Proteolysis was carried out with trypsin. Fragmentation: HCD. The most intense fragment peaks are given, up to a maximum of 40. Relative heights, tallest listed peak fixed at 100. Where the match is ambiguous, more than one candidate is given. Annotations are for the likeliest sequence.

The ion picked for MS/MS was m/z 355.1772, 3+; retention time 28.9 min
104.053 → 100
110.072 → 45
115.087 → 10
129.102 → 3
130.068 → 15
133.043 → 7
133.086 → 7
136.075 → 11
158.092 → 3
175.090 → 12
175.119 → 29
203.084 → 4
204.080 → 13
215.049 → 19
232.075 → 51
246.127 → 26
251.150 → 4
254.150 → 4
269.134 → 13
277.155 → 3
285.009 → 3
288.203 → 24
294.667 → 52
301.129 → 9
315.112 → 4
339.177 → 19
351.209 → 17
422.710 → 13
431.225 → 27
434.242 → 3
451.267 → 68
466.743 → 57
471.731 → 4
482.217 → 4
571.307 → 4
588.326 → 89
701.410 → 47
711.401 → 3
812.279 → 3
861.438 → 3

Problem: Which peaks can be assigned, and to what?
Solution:
imm. M: 104.05
imm. H: 110.07
imm. C(cam): 133.04
imm. Y: 136.08
y(1)-NH3: 158.09
a(2): 175.09
y(1): 175.12
b(2): 203.08
int. AC[+57.0215]-CO: 204.08
int. AC[+57.0215]: 232.08
int. IH: 251.15
int. YL: 277.16
y(2): 288.20
y(4)^2: 294.67
int. HY: 301.13
y(5)^2: 351.21
y(6)-NH3^2: 422.71
y(6)^2: 431.23
y(3)-NH3: 434.24
y(3): 451.27
y(7)^2: 466.74
int. AC[+57.0215]IH: 482.22
y(4): 588.33
y(5): 701.41
y(6): 861.44

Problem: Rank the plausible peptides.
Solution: MAC[+57.0215]IHYLR
How sure: 99%
Close rivals: n/a

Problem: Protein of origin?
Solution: OTU domain-containing protein 4 (OTUD4, Q01804), residues 66 to 73.

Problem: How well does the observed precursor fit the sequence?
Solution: theoretical_mz=355.1774; error=-0.5 ppm.

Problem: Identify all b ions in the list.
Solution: b2.